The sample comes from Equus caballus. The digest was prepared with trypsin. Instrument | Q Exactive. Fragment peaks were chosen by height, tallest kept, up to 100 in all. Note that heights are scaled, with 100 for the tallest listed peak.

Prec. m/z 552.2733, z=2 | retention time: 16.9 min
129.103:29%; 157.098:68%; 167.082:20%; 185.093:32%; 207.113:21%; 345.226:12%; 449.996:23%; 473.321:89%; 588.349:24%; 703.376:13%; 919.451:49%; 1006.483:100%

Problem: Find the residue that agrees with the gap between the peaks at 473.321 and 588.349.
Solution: The difference is 115.028, which corresponds to aspartate (D), residue mass 115.027.

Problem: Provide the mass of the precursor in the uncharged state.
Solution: The value is 1102.532 Da, the product of (m/z − 1.00728) and 2.

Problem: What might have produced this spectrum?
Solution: PSSEDDIRGK (prob. 99%)

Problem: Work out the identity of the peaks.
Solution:
129.10,y1-H2O
157.10,a2
167.08,b2-H2O
185.09,b2
473.32,y4
588.35,y5
703.38,y6
919.45,y8
1006.48,y9

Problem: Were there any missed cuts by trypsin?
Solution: 1 altogether: after R8.

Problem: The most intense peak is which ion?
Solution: m/z 1006.483 is labelled y9, which refers to the last 9 residues (SSEDDIRGK), charge 1+.

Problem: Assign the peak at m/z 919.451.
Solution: The ion observed at m/z 919.451 is y8. It represents the last 8 residues (SEDDIRGK), charge 1+.

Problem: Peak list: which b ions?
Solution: b2.